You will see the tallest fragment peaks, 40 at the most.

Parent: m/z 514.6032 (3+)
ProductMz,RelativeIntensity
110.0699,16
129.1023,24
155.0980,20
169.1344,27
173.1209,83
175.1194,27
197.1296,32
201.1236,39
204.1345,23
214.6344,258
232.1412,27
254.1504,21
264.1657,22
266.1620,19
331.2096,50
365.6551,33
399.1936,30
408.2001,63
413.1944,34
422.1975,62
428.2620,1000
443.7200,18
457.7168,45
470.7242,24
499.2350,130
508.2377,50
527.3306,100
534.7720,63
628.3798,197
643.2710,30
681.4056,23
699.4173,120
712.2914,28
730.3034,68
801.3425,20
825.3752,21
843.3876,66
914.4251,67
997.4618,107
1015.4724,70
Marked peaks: y1+ (175.12), y2+ (232.14), y3+ (331.21), y4+ (428.26), y4++ (214.63), y5+ (527.33), y6+ (628.38), y7+ (699.42), b2+ (266.16), b5+ (643.27), b6+ (730.30), b6++ (365.66), b7+ (843.39), b7++ (422.20), b8+ (914.43), b8++ (457.72), b9+ (1015.47), b9++ (508.24), y7-H2O+ (681.41), b6-H2O+ (712.29), b7-H2O+ (825.38), b7-H2O++ (413.19), b9-H2O+ (997.46), b9-H2O++ (499.24), int VP-CO (169.13), int VP (197.13), int SL (201.12), int PVG (254.15), Imm-H (110.07)
Sequence: KHC(+45.99)VESLATVPVGR [high]
Modified residues: methylthio (MMTS) blocking on C3
Formula: C65H112N20O19S2
Calculated mass: 1540.7854 Da
Protein match: GLOBIN domain-containing protein (HPBE_LOCUS208, A0A183F277)
Neutral mass: 1540.788 Da

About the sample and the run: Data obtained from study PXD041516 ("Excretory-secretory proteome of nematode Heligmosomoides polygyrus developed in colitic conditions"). Sample organism: Heligmosomoides polygyrus bakeri. Sample conditions: material: excretory-secretory products; time: L4 stage (6 days post infection). Peptides were produced with trypsin as the protease. Instrument of acquisition: LTQ Orbitrap Elite.